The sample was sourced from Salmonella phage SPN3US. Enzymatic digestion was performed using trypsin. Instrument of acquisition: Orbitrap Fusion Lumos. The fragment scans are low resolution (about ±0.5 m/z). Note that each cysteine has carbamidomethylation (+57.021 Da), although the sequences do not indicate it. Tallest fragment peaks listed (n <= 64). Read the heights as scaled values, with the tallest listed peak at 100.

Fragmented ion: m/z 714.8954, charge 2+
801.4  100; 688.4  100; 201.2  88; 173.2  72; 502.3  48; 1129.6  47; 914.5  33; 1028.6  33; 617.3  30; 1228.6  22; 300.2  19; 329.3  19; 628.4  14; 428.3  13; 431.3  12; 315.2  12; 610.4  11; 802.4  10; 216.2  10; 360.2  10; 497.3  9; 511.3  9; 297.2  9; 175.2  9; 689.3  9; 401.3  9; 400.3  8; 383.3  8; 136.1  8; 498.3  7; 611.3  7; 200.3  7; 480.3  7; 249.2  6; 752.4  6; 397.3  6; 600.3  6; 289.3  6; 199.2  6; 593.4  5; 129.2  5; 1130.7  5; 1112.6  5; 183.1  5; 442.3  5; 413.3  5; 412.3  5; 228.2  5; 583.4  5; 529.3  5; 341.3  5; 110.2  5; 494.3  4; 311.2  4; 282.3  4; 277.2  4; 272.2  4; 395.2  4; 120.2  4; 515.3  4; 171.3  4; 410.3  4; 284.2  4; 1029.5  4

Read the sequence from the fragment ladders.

The precursor is at m/z 714.8954, its charge is 2+, and its neutral mass is 1427.776 Da.

y series, read from the C-terminus, beginning at water plus a proton (19.018):
y1 175.2: +156.2 = R
y2 289.3: +114.1 = N
y3 360.2: +70.9 = A
y4 431.3: +71.1 = A
y5 502.3: +71.0 = A
y6 617.3: +115.0 = D
y7 688.4: +71.1 = A
y8 801.4: +113.0 = L/I
y9 914.5: +113.1 = L/I
y10 1028.6: +114.1 = N
y11 1129.6: +101.0 = T
y12 1228.6: +99.0 = V
From the last y ion to the whole peptide (MH+): 200.2 = possibly A + E, or L/I + S, or T + V

b series, N-terminal residue first, counted from a proton (1.007):
b2 201.2: +200.2 = possibly A + E, or L/I + S, or T + V
b3 300.2: +99.0 = V
b4 401.3: +101.1 = T
b5 515.3: +114.0 = N
b6 628.4: +113.1 = L/I

Together the steps give <200.2>VTNLLADAAANR, with each open stretch written as its mass. L stands for leucine or isoleucine, which have the same mass.

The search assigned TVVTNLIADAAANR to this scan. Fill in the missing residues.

TV accounts for the 200.2 gap (calc. 200.116).
Total: 1427.773 Da calculated, 1427.776 Da from the precursor.

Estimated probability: 99%
Ions assigned: 801.4 is y8 | 688.4 is y7 | 201.2 is b2 | 173.2 is a2 | 502.3 is y5 | 1129.6 is y11 | 914.5 is y9 | 1028.6 is y10 | 617.3 is y6 | 1228.6 is y12 | 300.2 is b3 | 628.4 is b6 | 431.3 is y4 | 610.4 is b6-H2O | 802.4 is y8 M+1 | 360.2 is y3 | 497.3 is b5-H2O | 175.2 is y1 | 689.3 is y7 M+1 | 401.3 is b4 | 383.3 is b4-H2O | 289.3 is y2 | 1130.7 is y11 M+1 | 183.1 is b2-H2O | 413.3 is y4-H2O | 282.3 is b3-H2O | 515.3 is b5 | 1029.5 is y10 M+1